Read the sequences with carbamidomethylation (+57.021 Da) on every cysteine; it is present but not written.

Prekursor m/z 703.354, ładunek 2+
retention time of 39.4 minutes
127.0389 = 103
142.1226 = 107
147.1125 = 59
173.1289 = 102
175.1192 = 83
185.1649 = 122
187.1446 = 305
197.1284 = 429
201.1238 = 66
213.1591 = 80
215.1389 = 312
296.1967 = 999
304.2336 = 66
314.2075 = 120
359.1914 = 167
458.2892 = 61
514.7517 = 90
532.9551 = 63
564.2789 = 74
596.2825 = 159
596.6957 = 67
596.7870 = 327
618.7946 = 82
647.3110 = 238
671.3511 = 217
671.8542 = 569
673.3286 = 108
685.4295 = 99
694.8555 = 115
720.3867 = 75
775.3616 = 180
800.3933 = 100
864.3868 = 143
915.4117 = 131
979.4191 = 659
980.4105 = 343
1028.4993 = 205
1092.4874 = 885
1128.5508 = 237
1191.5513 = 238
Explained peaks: y1 147.1125; TV-CO internal 173.1289; VI-CO internal 185.1649; a2 187.1446; b2-H2O 197.1284; TV internal 201.1238; VI internal 213.1591; b2 215.1389; b3-H2O 296.1967; b3 314.2075; y3 359.1914; b10-NH3²⁺ 564.2789; y10²⁺ 596.2825; prec-CH4SO²⁺ 671.3511; y7-CH4SO 800.3933; y7 864.3868; y8-CH4SO 915.4117; y8 979.4191; y9-CH4SO 1028.4993; y9 1092.4874; y10 1191.5513
Putative peptide: LTVIDDM(ox)SRPDK
Posterior probability: 0.99
Modified residues: oxidation on M7
Elemental formula: C58H100N16O22S
Share of listed intensity explained: 65%
Source protein: Dynein heavy chain at 62B (Dhc62B, Q7KVA7)
Measured neutral mass: 1404.693 Da
Stretches of unproven order: L1-T2, D6-R9, P10-D11

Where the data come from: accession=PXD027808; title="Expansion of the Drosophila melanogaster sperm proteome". The sample originates from Drosophila melanogaster. Digestion of the proteins employed trypsin. Mass spectrometer: Q Exactive.